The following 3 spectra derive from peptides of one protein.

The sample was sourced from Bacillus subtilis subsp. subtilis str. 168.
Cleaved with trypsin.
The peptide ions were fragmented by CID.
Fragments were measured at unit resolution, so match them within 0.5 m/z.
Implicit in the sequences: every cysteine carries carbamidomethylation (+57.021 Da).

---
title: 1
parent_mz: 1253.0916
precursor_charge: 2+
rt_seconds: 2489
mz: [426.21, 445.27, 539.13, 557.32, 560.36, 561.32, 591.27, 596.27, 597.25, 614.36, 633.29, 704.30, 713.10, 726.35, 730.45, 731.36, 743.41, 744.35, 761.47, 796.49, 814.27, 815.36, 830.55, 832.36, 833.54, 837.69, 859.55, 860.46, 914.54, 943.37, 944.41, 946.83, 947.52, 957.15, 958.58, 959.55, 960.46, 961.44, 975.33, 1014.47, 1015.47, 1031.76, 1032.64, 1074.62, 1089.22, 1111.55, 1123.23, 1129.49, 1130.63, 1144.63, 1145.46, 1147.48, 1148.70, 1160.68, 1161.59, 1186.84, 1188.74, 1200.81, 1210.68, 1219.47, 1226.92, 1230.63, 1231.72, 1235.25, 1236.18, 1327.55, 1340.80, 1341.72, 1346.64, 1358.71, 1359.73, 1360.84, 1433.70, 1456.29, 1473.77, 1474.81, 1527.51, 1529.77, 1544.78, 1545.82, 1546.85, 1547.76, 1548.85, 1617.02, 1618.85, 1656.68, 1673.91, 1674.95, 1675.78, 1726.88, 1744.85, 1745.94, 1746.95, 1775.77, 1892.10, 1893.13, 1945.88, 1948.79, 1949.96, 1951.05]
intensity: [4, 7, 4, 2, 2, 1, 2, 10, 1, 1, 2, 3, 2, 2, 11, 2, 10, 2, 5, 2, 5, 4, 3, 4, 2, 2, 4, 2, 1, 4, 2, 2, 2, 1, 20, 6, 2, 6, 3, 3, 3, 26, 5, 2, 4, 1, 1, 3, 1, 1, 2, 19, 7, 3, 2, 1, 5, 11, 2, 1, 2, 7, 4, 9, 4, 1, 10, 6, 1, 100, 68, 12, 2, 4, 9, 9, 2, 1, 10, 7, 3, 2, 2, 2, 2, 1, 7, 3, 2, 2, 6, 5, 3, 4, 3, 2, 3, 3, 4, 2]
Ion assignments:
m/z 445.27: y_4
m/z 560.36: y_5
m/z 730.45: y_7
m/z 859.55: y_8
m/z 958.58: y_9
m/z 1160.68: y_11
m/z 1358.71: y_13
m/z 1473.77: y_14
m/z 1544.78: y_15
m/z 1673.91: y_16
m/z 1744.85: y_17
m/z 1031.76: y_20²⁺
m/z 1089.22: y_21²⁺
m/z 1188.74: y_23²⁺
m/z 557.32: b_5
m/z 761.47: b_7
m/z 832.36: b_8
m/z 961.44: b_9
m/z 1147.48: b_11
m/z 1775.77: b_17
m/z 1945.88: b_19
m/z 1340.80: y_13-H2O
m/z 426.21: b_4-H2O
m/z 596.27: b_6-H2O
m/z 743.41: b_7-H2O
m/z 943.37: b_9-H2O
m/z 1014.47: b_10-H2O
m/z 1129.49: b_11-H2O
m/z 1327.55: b_13-H2O
m/z 731.36: y_7 isotope
m/z 833.54: b_8 isotope
m/z 860.46: y_8 isotope
m/z 959.55: y_9 isotope
m/z 1161.59: y_11 isotope
m/z 1359.73: y_13 isotope
m/z 1474.81: y_14 isotope
m/z 1545.82: y_15 isotope
m/z 1674.95: y_16 isotope
m/z 1745.94: y_17 isotope
Peptide call: EAQDLGFAEADPTSDVEGLDAARK (very high)

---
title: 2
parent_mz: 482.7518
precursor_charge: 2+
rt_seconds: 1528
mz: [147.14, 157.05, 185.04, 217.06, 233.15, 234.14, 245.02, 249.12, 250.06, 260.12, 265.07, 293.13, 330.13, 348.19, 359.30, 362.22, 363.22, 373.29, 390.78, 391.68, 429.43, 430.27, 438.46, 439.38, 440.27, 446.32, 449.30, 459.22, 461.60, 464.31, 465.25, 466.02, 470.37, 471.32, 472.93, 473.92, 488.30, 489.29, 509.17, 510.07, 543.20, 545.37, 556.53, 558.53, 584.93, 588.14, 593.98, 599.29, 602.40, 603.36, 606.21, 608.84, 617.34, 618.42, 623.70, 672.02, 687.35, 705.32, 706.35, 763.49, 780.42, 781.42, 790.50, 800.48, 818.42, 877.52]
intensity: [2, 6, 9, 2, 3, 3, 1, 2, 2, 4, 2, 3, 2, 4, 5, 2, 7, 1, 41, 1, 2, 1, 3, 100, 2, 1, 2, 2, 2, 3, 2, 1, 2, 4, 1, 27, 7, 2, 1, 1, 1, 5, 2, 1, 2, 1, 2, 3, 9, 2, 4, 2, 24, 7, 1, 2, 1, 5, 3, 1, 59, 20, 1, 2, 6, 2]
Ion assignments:
m/z 260.12: y_2
m/z 359.30: y_3
m/z 488.30: y_4
m/z 617.34: y_5
m/z 780.42: y_6
m/z 390.78: y_6²⁺
m/z 877.52: y_7
m/z 439.38: y_7²⁺
m/z 185.04: b_2
m/z 348.19: b_3
m/z 606.21: b_5
m/z 705.32: b_6
m/z 818.42: b_7
m/z 471.32: y_4-NH3
m/z 599.29: y_5-H2O
m/z 330.13: b_3-H2O
m/z 800.48: b_7-H2O
m/z 157.05: a_2
m/z 449.30: a_4
m/z 473.92: parent-H2O²⁺
m/z 489.29: y_4 isotope
m/z 618.42: y_5 isotope
m/z 781.42: y_6 isotope
Peptide call: SPYEEVLK (very high)

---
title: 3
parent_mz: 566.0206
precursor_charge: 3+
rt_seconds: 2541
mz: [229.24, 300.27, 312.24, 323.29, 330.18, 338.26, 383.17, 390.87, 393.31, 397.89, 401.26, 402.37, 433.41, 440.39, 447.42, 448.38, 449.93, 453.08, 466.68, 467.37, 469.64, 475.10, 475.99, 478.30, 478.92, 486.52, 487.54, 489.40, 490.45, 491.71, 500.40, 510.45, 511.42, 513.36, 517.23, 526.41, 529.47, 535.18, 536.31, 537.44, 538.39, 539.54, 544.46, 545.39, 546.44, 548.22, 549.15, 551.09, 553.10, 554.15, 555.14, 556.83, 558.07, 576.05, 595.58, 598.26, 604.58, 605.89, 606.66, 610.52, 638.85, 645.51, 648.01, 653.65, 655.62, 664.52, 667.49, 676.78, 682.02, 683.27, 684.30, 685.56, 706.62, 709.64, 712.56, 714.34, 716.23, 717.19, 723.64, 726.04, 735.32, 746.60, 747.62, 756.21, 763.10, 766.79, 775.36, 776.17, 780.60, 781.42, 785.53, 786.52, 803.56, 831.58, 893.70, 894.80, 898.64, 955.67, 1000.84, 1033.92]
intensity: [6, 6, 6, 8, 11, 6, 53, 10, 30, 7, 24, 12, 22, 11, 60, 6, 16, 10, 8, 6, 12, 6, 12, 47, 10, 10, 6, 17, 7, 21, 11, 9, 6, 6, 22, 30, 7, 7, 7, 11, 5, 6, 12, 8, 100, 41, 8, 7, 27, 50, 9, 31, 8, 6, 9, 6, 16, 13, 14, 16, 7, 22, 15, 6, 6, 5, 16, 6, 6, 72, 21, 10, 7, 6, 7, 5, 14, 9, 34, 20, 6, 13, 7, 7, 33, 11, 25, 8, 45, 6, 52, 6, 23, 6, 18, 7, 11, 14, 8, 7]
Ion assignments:
m/z 489.40: y_5
m/z 546.44: y_6
m/z 645.51: y_7
m/z 746.60: y_8
m/z 803.56: y_9
m/z 440.39: b_4
m/z 610.52: b_6
m/z 723.64: b_7
m/z 780.60: b_8
m/z 390.87: b_8²⁺
m/z 893.70: b_9
m/z 447.42: b_9²⁺
m/z 475.99: b_10²⁺
m/z 526.41: b_11²⁺
m/z 576.05: b_12²⁺
m/z 604.58: b_13²⁺
m/z 648.01: b_14²⁺
m/z 726.04: b_16²⁺
m/z 229.24: y_2-NH3
m/z 898.64: y_10-H2O
m/z 955.67: y_11-H2O
m/z 595.58: b_13-H2O²⁺
m/z 667.49: b_15-H2O²⁺
m/z 323.29: b_3-H2O or y_7²⁺
m/z 490.45: y_5 isotope
m/z 747.62: y_8 isotope
m/z 781.42: b_8 isotope
m/z 894.80: b_9 isotope
Peptide call: AIRVGLLGLGTVGSGVVK (very high)

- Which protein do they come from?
  Homoserine dehydrogenase (hom, P19582).

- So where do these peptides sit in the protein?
  AIRVGLLGLGTVGSGVVK (3-20), SPYEEVLK (174-181), EAQDLGFAEADPTSDVEGLDAARK (182-205).

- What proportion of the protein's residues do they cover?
  The sequence coverage is 50 of 433 residues, equal to 12%.